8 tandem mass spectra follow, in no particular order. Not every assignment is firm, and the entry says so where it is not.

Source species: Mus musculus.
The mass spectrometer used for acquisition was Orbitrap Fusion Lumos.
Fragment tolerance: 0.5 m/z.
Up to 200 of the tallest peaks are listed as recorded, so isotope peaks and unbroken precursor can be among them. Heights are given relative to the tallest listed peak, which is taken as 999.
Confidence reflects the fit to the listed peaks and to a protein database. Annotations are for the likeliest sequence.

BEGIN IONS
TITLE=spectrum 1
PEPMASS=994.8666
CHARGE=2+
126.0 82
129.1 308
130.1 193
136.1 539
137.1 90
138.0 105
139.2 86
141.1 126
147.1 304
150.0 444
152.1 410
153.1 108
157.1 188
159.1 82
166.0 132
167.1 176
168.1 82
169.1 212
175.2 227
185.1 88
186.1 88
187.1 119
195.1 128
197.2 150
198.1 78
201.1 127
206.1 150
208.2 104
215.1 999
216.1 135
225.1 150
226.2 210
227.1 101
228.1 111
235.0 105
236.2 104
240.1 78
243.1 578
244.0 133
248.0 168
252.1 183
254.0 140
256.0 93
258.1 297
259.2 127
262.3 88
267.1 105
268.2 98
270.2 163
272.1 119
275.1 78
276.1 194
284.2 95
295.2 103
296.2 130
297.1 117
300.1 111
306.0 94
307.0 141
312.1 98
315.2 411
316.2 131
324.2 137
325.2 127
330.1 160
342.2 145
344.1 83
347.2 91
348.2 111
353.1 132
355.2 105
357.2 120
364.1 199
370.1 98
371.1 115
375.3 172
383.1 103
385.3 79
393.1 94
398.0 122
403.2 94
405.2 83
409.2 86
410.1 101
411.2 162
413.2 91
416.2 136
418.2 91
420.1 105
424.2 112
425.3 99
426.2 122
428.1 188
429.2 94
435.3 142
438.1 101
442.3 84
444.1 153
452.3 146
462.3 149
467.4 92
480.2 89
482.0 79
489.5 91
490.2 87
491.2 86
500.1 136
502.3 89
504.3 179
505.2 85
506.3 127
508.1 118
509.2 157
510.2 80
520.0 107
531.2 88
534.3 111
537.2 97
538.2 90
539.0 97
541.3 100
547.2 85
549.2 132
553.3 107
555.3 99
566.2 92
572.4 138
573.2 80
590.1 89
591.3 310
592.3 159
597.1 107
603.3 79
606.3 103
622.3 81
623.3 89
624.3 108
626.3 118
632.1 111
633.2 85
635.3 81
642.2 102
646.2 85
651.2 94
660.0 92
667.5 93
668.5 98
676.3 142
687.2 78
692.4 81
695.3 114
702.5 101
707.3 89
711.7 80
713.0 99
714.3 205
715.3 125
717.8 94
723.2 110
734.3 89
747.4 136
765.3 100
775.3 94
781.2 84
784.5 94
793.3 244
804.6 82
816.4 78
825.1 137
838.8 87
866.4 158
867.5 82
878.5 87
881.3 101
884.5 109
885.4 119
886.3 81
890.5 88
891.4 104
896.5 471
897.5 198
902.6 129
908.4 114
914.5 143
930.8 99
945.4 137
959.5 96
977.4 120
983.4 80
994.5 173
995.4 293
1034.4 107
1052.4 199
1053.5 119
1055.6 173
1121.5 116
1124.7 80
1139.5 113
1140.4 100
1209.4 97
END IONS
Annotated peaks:
| m/z | ion |
|---|---|
| 129.1 | y_1-H2O |
| 147.1 | y_1 |
| 215.1 | a_2 |
| 243.1 | b_2 |
| 276.1 | y_2 |
| 324.2 | b_3-H2O |
| 342.2 | b_3 |
| 375.3 | y_3 |
| 411.2 | b_4-H3PO4 |
| 509.2 | b_4 |
| 591.3 | y_5 |
| 592.3 | y_5 isotope |
| 793.3 | y_7 |
| 908.4 | y_8 |
| 983.4 | b_10-H3PO4 |
| 1052.4 | y_10 |
| 1053.5 | y_10 isotope |
| 1139.5 | y_11 |
| 1140.4 | y_11 isotope |
Candidate: ELVS(+79.97)SS(+79.97)SSGSDSDSEVEK
P(correct): 20%
Could also be: ELVS(+79.97)SSS(+79.97)SGSDSDSEVEK (15%); ELVSSS(+79.97)S(+79.97)SGSDSDSEVEK (15%); ELVSS(+79.97)S(+79.97)SSGSDSDSEVEK (15%)
Too few site-determining ions to place the modification firmly.
Precursor neutral mass: 1987.719 Da

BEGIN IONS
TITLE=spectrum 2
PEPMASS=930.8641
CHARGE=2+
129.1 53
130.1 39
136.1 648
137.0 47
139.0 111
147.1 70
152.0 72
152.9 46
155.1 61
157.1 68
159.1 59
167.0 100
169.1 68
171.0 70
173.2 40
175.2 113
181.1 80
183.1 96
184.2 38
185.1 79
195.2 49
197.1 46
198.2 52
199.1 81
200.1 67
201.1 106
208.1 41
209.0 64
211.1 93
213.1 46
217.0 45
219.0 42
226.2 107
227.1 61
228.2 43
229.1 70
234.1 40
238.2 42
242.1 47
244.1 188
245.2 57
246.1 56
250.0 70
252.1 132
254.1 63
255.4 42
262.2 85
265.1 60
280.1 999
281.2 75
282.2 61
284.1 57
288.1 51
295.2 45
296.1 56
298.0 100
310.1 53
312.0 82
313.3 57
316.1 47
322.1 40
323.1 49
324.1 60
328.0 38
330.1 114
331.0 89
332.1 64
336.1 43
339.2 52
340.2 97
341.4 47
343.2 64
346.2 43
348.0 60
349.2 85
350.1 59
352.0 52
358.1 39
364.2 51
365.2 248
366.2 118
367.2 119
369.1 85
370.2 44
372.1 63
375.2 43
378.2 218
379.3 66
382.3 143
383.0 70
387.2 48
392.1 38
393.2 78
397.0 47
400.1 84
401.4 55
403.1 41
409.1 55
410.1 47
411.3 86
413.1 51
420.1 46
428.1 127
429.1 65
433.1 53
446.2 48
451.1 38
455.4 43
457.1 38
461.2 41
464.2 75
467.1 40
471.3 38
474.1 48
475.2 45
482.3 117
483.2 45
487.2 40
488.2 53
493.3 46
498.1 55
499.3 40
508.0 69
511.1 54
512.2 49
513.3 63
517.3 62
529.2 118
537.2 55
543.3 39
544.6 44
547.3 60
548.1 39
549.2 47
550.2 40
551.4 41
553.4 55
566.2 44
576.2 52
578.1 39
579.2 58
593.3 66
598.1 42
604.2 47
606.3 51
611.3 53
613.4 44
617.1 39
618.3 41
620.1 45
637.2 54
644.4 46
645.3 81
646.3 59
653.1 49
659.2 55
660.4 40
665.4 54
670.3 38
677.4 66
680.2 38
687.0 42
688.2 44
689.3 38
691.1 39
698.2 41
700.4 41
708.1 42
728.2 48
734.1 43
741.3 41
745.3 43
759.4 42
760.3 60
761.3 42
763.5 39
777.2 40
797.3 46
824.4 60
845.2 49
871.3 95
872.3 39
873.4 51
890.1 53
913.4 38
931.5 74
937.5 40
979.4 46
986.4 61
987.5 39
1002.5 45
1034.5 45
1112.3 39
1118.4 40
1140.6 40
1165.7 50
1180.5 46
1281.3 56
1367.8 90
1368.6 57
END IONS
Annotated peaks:
| m/z | ion |
|---|---|
| 136.1 | immonium Y |
| 147.1 | y_1 |
| 167.0 | b_2-H3PO4 |
| 226.2 | y_2-H2O |
| 244.1 | y_2 |
| 265.1 | b_2 |
| 280.1 | b_3-H3PO4 |
| 313.3 | y_3-H3PO4 |
| 367.2 | b_4-H3PO4 |
| 378.2 | b_3 |
| 379.3 | b_3 isotope |
| 400.1 | y_4-H3PO4 |
| 411.3 | y_3 |
| 482.3 | b_5-H3PO4 |
| 483.2 | b_5-H3PO4 isotope |
| 498.1 | y_4 |
| 547.3 | y_5-H3PO4 |
| 645.3 | y_5 or b_6-H3PO4 |
| 760.3 | y_6 |
| 873.4 | y_7 |
Candidate: S(+79.97)PLSDYMNLDFSS(+79.97)PK
P(correct): 90%
Precursor neutral mass: 1859.714 Da
Order not shown by the fragments: S1-P2, S4-N8, D10-F11

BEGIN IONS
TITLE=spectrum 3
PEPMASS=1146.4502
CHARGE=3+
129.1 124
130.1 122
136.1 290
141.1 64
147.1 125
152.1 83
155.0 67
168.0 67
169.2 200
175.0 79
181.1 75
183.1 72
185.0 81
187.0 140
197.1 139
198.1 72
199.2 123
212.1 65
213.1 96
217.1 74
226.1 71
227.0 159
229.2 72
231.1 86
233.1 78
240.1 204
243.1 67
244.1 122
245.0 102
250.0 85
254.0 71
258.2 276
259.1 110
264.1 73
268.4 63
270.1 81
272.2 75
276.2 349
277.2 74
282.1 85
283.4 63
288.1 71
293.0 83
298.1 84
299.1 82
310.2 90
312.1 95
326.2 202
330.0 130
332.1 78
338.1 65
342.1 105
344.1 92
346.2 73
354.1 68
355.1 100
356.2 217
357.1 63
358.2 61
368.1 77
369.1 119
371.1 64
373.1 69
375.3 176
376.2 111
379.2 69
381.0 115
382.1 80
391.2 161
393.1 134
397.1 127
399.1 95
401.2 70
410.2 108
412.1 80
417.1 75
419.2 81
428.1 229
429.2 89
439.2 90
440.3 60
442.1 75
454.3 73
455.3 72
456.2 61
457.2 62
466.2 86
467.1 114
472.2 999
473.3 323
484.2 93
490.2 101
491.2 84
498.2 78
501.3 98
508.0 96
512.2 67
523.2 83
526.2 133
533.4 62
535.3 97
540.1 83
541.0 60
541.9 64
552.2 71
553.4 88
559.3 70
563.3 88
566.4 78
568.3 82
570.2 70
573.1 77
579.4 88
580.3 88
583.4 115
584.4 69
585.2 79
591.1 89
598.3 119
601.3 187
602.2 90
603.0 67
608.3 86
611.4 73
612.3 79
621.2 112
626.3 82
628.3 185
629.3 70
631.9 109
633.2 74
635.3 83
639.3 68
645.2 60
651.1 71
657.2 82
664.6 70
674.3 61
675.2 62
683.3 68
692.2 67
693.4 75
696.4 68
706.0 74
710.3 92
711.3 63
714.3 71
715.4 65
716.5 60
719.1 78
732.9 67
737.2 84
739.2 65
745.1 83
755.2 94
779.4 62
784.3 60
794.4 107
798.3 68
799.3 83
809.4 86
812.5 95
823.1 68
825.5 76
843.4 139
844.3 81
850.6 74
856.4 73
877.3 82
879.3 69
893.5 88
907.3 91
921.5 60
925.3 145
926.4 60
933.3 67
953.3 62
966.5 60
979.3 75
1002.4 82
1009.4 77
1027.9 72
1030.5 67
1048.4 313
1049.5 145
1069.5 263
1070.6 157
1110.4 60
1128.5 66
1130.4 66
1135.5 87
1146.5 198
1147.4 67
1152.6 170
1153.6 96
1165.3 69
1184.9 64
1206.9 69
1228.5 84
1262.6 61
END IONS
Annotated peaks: nothing assigned
Candidate: unidentified
Precursor neutral mass: 3436.329 Da

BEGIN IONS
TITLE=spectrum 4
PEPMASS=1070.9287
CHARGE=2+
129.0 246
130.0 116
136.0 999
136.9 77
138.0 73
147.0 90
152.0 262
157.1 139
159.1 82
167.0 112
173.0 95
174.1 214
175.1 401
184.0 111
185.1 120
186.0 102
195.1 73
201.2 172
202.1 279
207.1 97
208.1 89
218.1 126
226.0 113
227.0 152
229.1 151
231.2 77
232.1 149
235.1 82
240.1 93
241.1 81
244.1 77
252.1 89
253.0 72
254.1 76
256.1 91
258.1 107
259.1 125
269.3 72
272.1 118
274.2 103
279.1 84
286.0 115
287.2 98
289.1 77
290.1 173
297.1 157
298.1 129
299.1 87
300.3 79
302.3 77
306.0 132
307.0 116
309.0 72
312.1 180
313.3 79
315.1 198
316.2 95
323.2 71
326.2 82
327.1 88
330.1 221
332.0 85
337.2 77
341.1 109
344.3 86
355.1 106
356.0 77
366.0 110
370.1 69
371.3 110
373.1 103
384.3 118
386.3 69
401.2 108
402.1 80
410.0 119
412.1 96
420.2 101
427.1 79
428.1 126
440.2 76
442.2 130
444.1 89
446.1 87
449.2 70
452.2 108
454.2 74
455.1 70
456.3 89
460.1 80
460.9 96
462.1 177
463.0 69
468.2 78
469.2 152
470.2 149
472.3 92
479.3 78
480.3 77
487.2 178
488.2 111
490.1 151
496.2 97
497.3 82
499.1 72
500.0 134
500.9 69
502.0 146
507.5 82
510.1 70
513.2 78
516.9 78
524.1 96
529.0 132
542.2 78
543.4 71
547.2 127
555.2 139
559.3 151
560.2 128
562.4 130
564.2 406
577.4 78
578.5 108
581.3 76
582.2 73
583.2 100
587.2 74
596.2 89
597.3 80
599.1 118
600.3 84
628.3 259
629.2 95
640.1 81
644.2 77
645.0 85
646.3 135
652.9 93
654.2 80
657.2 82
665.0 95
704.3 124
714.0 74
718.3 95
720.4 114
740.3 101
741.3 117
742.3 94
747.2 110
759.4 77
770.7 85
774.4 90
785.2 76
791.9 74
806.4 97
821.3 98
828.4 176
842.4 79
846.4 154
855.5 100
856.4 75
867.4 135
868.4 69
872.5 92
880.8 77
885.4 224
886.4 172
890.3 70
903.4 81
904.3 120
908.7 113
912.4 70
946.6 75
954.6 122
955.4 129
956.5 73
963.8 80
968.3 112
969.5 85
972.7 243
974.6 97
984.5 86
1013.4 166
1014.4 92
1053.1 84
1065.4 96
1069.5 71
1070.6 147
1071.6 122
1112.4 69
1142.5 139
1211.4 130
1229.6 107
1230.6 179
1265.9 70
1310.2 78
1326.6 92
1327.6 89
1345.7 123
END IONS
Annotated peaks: nothing assigned
Candidate: none found
Precursor neutral mass: 2139.843 Da

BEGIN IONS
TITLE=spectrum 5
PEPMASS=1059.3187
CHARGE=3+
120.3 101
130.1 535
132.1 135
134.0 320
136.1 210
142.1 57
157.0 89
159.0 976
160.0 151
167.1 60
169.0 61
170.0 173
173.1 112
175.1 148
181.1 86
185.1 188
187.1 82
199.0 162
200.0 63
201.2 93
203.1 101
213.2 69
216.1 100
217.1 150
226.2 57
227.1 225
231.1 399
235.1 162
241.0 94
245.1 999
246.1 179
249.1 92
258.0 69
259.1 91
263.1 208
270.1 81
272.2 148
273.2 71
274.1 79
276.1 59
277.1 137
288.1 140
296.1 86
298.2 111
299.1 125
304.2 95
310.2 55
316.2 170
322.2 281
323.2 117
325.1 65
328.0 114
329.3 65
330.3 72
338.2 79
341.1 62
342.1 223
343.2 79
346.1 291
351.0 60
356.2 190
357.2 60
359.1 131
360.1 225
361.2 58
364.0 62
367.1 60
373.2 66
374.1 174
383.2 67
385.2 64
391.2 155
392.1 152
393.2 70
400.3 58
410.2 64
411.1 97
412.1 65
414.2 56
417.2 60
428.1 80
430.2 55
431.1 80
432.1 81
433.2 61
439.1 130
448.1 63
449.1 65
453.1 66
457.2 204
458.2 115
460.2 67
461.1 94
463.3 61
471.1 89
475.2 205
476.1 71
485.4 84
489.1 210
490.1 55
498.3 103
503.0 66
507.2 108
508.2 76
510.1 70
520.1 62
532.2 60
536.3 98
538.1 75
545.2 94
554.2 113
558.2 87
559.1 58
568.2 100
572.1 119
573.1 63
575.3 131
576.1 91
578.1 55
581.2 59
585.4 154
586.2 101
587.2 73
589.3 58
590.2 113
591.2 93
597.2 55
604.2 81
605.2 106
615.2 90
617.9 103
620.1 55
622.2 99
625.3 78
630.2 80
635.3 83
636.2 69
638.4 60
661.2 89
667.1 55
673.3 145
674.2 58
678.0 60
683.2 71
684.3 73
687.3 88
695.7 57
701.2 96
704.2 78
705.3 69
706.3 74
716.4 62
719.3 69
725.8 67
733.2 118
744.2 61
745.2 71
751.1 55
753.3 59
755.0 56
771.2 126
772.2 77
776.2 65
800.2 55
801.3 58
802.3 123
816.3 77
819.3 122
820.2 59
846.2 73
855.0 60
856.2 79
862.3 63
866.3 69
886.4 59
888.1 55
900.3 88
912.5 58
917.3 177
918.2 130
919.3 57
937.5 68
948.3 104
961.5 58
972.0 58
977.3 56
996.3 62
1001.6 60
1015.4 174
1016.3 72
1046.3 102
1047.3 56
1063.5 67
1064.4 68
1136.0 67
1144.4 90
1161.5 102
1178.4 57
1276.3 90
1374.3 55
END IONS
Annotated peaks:
| m/z | ion |
|---|---|
| 134.0 | y_1 |
| 159.0 | immonium W |
| 167.1 | b_2-H2O |
| 185.1 | b_2 |
| 245.1 | b_4 2+ or y_2-H2O |
| 263.1 | y_2 |
| 304.2 | b_3-H2O |
| 322.2 | b_3 |
| 391.2 | b_4-H3PO4 |
| 449.1 | y_3 |
| 461.1 | a_4 |
| 471.1 | b_4-H2O |
| 489.1 | b_4 |
| 490.1 | b_4 isotope |
| 558.2 | b_5-H3PO4 |
| 578.1 | y_4 |
| 581.2 | b_10-H3PO4 2+ |
| 630.2 | b_10 2+ |
| 673.3 | b_6-H3PO4 |
| 674.2 | b_6-H3PO4 isotope |
| 745.2 | b_12 2+ |
| 771.2 | b_6 |
| 772.2 | b_6 isotope |
| 900.3 | b_7 |
| 917.3 | b_8-H3PO4 |
| 918.2 | b_8-H3PO4 isotope |
| 1015.4 | b_8 |
| 1016.3 | b_8 isotope |
| 1046.3 | b_9-H3PO4 |
| 1047.3 | b_9-H3PO4 isotope |
| 1136.0 | b_19-H3PO4 2+ |
| 1144.4 | b_9 |
| 1161.5 | b_10-H3PO4 |
| 1276.3 | b_11-H3PO4 |
Candidate: AIHS(+79.97)S(+79.97)DEDEDDDDEEDFEDDDEWED
P(correct): 99%
Precursor neutral mass: 3174.934 Da
Order not shown by the fragments: A1-I2, S5-D6, D13-D21

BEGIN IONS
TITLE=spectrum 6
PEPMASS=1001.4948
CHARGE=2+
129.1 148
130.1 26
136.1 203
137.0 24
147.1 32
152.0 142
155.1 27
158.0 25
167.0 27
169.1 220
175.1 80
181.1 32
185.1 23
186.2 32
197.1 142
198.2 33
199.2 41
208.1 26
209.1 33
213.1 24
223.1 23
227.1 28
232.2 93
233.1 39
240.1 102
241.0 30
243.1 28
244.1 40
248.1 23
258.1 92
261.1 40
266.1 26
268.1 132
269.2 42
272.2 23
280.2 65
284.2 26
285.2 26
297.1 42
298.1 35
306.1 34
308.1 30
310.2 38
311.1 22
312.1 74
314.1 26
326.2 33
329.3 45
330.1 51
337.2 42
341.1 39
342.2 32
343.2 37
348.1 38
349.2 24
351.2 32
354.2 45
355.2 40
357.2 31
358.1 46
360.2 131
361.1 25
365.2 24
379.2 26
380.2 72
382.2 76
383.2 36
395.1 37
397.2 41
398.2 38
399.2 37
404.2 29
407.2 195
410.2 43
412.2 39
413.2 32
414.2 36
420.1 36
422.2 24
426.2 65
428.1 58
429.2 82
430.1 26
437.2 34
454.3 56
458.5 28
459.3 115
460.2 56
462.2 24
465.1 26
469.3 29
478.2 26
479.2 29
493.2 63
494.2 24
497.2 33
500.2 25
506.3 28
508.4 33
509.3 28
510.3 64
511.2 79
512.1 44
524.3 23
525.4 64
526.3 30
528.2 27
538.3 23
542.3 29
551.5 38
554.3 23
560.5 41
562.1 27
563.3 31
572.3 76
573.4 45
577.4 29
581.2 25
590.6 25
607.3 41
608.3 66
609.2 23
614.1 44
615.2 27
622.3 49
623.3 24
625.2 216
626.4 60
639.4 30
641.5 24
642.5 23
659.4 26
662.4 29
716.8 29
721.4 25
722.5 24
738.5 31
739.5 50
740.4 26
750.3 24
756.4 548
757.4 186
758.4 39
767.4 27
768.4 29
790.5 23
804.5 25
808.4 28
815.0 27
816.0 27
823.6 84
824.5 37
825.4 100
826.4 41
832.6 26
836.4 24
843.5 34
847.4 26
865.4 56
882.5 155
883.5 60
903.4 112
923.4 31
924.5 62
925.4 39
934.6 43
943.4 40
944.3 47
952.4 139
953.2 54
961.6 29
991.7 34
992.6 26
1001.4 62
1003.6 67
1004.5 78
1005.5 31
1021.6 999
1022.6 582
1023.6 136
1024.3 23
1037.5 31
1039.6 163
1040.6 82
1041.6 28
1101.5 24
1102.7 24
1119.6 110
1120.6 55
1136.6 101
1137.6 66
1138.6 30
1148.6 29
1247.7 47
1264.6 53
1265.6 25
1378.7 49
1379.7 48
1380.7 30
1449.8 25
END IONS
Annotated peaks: nothing assigned
Candidate: not identified
Precursor neutral mass: 2000.975 Da

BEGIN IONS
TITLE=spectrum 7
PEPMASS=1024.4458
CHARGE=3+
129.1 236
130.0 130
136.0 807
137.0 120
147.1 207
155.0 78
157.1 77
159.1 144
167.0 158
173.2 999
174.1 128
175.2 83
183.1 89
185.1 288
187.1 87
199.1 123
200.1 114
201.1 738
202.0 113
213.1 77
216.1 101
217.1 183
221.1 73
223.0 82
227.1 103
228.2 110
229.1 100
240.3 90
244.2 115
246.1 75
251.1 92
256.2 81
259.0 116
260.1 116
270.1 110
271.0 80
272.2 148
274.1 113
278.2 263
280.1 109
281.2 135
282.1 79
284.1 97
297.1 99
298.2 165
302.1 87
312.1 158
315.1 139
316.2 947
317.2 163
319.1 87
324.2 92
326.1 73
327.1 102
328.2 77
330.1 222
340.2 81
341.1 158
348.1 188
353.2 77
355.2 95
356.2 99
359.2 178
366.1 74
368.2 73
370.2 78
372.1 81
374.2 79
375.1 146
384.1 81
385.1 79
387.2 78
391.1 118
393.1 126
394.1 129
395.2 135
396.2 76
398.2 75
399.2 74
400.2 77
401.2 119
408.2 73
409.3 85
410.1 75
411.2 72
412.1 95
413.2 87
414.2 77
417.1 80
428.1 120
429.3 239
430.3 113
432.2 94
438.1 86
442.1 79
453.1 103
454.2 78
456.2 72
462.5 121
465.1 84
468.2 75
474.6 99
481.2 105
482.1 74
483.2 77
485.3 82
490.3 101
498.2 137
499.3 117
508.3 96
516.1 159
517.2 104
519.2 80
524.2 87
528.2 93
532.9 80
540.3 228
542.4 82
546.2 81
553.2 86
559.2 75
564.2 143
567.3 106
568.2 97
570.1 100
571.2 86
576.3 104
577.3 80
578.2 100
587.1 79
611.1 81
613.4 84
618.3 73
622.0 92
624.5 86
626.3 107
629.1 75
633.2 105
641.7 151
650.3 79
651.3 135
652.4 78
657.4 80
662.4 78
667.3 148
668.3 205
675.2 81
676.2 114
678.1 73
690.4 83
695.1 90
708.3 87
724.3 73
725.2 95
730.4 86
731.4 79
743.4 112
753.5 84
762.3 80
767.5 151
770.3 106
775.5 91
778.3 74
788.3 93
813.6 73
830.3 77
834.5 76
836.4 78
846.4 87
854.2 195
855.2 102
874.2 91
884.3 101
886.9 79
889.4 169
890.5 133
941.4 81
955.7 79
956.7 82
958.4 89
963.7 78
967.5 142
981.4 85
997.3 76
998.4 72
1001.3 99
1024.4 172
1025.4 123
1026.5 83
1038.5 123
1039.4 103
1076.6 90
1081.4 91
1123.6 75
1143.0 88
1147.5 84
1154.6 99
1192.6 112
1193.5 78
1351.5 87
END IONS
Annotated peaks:
| m/z | ion |
|---|---|
| 129.1 | y_1-H2O |
| 147.1 | y_1 |
| 173.2 | a_2 |
| 183.1 | b_2-H2O |
| 201.1 | b_2 |
| 278.2 | y_2 |
| 298.2 | b_3-H2O |
| 316.2 | b_3 |
| 393.1 | y_3 |
| 429.3 | b_4 |
| 508.3 | b_5-H2O |
| 540.3 | y_4 |
| 613.4 | b_6 |
| 650.3 | y_5-H2O |
| 651.3 | y_5-NH3 |
| 668.3 | y_5 |
| 767.5 | y_6 |
| 836.4 | y_7-H2O |
| 967.5 | y_8 |
| 1038.5 | y_9 |
| 1039.4 | y_9 isotope |
Candidate: SLDLPSIGGS(+79.97)SVGKEDS(+79.97)EDALSVQFDMK
P(correct): 30%
Could also be: SLDLPSIGGSS(+79.97)VGKEDS(+79.97)EDALSVQFDMK (25%); SLDLPS(+79.97)IGGSSVGKEDS(+79.97)EDALSVQFDMK (25%); SLDLPSIGGS(+79.97)S(+79.97)VGKEDSEDALSVQFDMK (5%)
Too few site-determining ions to place the modification firmly.
Precursor neutral mass: 3070.316 Da

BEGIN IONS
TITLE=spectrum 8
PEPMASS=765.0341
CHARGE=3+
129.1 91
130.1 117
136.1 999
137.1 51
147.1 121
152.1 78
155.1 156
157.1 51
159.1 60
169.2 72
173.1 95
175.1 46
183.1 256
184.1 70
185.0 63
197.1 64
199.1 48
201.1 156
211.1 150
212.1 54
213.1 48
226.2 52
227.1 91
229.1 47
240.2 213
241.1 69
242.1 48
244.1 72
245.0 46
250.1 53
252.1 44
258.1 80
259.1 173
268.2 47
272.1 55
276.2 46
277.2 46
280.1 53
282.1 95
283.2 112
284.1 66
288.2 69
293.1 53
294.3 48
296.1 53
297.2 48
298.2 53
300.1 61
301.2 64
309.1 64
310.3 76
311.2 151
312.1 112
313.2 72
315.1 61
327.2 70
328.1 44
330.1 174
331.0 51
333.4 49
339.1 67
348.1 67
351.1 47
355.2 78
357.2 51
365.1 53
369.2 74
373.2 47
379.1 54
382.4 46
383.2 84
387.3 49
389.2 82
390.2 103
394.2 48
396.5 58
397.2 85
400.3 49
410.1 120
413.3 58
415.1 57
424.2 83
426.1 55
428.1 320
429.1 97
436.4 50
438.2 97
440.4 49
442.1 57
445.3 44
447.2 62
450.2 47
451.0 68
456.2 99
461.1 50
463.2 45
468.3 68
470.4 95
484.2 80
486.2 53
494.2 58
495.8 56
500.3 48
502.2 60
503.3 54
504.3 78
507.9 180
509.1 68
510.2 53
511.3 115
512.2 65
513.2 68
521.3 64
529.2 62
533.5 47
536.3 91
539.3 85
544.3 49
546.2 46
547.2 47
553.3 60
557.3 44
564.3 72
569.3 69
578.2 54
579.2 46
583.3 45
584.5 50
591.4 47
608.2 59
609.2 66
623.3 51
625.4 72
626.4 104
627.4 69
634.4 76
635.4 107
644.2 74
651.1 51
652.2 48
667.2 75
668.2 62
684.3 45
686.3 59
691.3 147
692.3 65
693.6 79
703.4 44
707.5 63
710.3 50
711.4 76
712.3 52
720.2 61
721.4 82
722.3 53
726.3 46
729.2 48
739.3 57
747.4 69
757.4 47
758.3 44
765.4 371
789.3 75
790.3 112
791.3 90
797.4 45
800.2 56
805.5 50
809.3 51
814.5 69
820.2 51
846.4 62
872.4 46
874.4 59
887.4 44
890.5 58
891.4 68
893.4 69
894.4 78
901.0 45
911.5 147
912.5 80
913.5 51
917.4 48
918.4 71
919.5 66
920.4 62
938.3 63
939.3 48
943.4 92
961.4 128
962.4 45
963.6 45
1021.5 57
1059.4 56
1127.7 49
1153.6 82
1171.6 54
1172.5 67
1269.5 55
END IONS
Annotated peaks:
| m/z | ion |
|---|---|
| 129.1 | y_1-H2O |
| 147.1 | y_1 |
| 173.1 | a_2 |
| 183.1 | b_2-H2O |
| 201.1 | b_2 |
| 240.2 | b_3-H2O |
| 259.1 | y_2-NH3 |
| 276.2 | y_2 |
| 311.2 | b_4-H2O |
| 389.2 | y_3 |
| 424.2 | b_5-H2O |
| 428.1 | b_9 2+ |
| 539.3 | b_6-H2O |
| 557.3 | b_6 |
| 626.4 | y_11-H2O 2+ or b_7-H2O |
| 635.4 | y_11 2+ |
| 757.4 | b_8 |
| 887.4 | y_7 |
| 890.5 | y_8-H3PO4 |
| 911.5 | b_10 |
| 912.5 | b_10 isotope |
| 961.4 | y_9-H3PO4 |
| 962.4 | y_9-H3PO4 isotope |
| 1172.5 | y_10 |
| 1269.5 | y_11 |
Candidate: EAGALDSLPGIPLATS(+79.97)SEDLEK
P(correct): 60%
Could also be: EAGALDSLPGIPLAT(+79.97)SSEDLEK (20%); EAGALDSLPGIPLATSS(+79.97)EDLEK (15%)
Too few site-determining ions to place the modification firmly.
Precursor neutral mass: 2292.080 Da